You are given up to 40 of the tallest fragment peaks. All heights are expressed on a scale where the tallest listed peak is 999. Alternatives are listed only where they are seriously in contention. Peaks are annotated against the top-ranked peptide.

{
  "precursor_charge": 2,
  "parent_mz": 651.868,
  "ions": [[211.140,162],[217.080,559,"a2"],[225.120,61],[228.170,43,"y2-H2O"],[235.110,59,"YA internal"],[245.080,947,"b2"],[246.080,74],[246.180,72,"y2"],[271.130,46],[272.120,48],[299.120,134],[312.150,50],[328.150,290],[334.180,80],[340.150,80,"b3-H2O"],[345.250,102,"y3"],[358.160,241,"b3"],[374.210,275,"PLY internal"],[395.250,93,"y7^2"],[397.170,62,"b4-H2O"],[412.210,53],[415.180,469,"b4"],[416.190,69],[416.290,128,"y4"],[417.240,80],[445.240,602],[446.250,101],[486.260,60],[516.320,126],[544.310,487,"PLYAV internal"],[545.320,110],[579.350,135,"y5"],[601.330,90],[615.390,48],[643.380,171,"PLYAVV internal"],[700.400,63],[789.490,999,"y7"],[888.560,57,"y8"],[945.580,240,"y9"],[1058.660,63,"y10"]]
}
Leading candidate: DELGVPLYAVVK
Certainty: almost certain, 99%
Modifications: none; Share of listed intensity explained: 69%; Bonds covered: 8 of 11; Neutral mass: 1301.721 Da; Termini: one end was not made by the enzyme; Residues whose order the peaks leave open: D1-E2, P6-L7, V11-K12

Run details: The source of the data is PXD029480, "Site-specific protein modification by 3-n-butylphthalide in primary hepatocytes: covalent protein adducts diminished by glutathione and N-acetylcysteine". This one is from Rattus norvegicus. Digestion enzyme: trypsin. The data come from Q Exactive HF-X.